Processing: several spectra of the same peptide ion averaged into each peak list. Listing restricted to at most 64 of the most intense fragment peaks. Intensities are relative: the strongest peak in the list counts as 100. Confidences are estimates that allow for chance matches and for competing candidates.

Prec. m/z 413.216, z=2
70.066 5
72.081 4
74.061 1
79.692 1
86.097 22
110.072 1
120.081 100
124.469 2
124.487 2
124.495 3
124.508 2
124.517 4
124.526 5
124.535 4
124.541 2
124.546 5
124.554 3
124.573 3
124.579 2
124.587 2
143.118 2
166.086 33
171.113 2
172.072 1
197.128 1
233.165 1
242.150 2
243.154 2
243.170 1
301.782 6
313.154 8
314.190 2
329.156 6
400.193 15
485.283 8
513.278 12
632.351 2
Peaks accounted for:
166.086,y1
313.154,y2
329.156,b3
400.193,b4
513.278,b5
485.283,a5
86.097,imm. L/I
120.081,imm. F
Peptide call: RGDAIFF - 0.98
Theoretical neutral mass: 824.4181 Da; Intensity explained: 74%; Protein: Class B acid phosphatase (aphA, P0AE22); Taxon: Escherichia coli; Stretches of unproven order: R1-D3

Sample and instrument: The sample originates from Escherichia coli. Fragmented by HCD.